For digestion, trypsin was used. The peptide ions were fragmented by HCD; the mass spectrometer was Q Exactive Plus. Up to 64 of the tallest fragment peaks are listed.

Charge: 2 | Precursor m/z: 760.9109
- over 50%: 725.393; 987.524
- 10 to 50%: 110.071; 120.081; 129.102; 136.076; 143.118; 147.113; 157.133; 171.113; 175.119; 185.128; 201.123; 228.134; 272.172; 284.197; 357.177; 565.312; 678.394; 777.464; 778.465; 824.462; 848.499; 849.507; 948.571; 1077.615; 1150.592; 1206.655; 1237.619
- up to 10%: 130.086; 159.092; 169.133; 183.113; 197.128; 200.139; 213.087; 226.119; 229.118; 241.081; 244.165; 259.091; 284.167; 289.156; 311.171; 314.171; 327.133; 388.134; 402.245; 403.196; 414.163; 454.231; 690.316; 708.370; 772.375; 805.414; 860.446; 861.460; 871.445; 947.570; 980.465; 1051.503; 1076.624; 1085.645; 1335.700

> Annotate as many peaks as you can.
{"y1": 175.119, "y2": 272.172, "y6": 725.393, "y7": 824.462, "y8": 987.524, "y9": 1150.592, "y10": 1237.619, "b2": 171.113, "b3": 284.197, "y6-17": 708.370, "a2": 143.118, "internal-VP-28": 169.133, "internal-LS-18": 183.113, "internal-VP": 197.128, "internal-QV-28": 200.139, "internal-LS": 201.123, "internal-PQ": 226.119, "internal-QV": 228.134, "internal-VE": 229.118, "internal-YY": 327.133, "internal-QVE": 357.177, "internal-SYY": 414.163, "internal-PQVE": 454.231, "Imm-Y": 136.076}

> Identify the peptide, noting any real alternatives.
{"GLLSYYVPQVEPR": 0.99}

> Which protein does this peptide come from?
Small ribosomal subunit protein mS40 (Mrps18b, Q99N84), residues 159 to 171.

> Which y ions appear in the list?
y1, y2, y6, y7, y8, y9 and y10.

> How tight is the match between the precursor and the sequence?
Calculation gives m/z 760.9090, hence an error of +2.5 ppm.